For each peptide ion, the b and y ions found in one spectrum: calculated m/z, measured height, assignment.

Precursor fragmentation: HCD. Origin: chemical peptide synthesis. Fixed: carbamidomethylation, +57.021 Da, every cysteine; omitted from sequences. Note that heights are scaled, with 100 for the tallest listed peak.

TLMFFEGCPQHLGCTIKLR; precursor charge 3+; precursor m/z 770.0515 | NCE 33
175.1190,17 y1+
215.1390,76 b2+
288.2030,5 y2+
346.1795,18 b3+
416.2980,7 y3+
480.7866,1 y8++
493.2479,2 b4+
529.3820,4 y4+
549.3160,12 y9++
630.4297,4 y5+
661.8717,51 y11++
741.8870,11 y12++
770.3978,100 y13++
790.4604,4 y6+
834.9191,34 y14++
847.4818,42 y7+
908.4532,63 y15++
960.5659,26 y8+
981.9875,48 y16++
1047.5077,38 y17++
1097.6248,20 y9+
1225.6833,2 y10+
1322.7362,24 y11+

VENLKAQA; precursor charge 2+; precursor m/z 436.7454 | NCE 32
218.1135,12 y2+
229.1183,100 b2+
328.1923,21 b6++
343.1612,32 b3+
417.2456,73 y4+
456.2453,11 b4+
530.3297,31 y5+
644.3726,75 y6+
773.4152,33 y7+

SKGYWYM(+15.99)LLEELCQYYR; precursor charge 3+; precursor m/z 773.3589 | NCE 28
175.1190,16 y1+
216.1343,7 b2+
338.1823,24 y2+
393.1845,1 b6++
395.1711,14 y5++
436.2191,7 b4+
451.7131,9 y6++
466.7022,22 b7++
501.2456,28 y3+
523.2442,13 b8++
579.7863,7 b9++
622.2984,10 b5+
629.3042,37 y4+
644.3076,10 b10++
693.8397,1 y10++
708.8289,11 b11++
765.3708,3 b12++
767.3574,2 y11++
785.3617,12 b6+
789.3348,100 y5+
845.3862,1 b13++
848.8891,1 y12++
902.4189,43 y6+
909.4155,1 b14++
932.3971,24 b7+
1031.4615,39 y7+
1045.4812,38 b8+
1158.5652,15 b9+
1160.5040,53 y8+
1273.5881,10 y9+
1287.6078,9 b10+
1386.6722,5 y10+
1416.6504,12 b11+
1529.7345,3 b12+

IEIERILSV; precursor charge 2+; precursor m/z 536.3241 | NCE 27
118.0863,8 y1+
205.1183,46 y2+
243.1339,75 b2+
318.2024,3 y3+
321.1845,2 b5++
356.2180,4 b3+
377.7265,8 b6++
415.2607,6 y7++
434.2686,5 b7++
477.7846,6 b8++
587.3875,7 y5+
641.3617,6 b5+
716.4301,24 y6+
754.4457,18 b6+
829.5142,100 y7+
867.5298,39 b7+
954.5618,9 b8+
958.5568,28 y8+

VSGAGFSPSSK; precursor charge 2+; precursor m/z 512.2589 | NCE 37
147.1128,3 y1+
187.1077,22 b2+
234.1448,16 y2+
244.1292,12 b3+
315.1663,1 b4+
321.1768,9 y3+
418.2296,100 y4+
505.2617,47 y5+
652.3301,12 y6+
709.3515,47 y7+
780.3887,11 y8+
837.4101,35 y9+
924.4421,36 y10+

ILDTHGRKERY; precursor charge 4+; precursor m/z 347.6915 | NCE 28
315.8386,9 y7+++
338.1823,2 y2+
349.5212,21 y8+++
387.8635,16 y9+++
404.7249,19 y6++
425.5582,36 y10+++
467.2249,1 y3+
473.2543,22 y7++
523.7781,56 y8++
581.2916,100 y9++
595.3198,1 y4+

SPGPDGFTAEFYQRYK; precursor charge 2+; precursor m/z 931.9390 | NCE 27
185.0921,11 b2+
454.1932,21 b5+
466.2773,5 y3+
594.3358,5 y4+
658.2831,11 b7+
705.3461,21 y11++
757.3992,11 y5+
777.3546,5 b14++
811.3859,32 y13++
839.8966,100 y14++
858.8863,11 b15++
888.4230,42 y15++
904.4676,21 y6+
959.4105,5 b10+
1033.5101,11 y7+
1104.5472,16 y8+
1205.5950,32 y9+
1352.6633,11 y10+
1409.6848,32 y11+
1678.7860,11 y14+

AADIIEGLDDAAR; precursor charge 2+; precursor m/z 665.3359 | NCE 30
143.0815,12 b2+
175.1190,6 y1+
246.1561,3 y2+
258.1085,100 b3+
317.1932,17 y3+
371.1925,57 b4+
432.2201,14 y4+
480.2433,3 y9++
484.2766,9 b5+
547.2471,16 y5+
613.3192,3 b6+
660.3311,10 y6+
670.3406,2 b7+
717.3526,75 y7+
846.3952,88 y8+
959.4792,65 y9+
1072.5634,5 y10+
1187.5902,5 y11+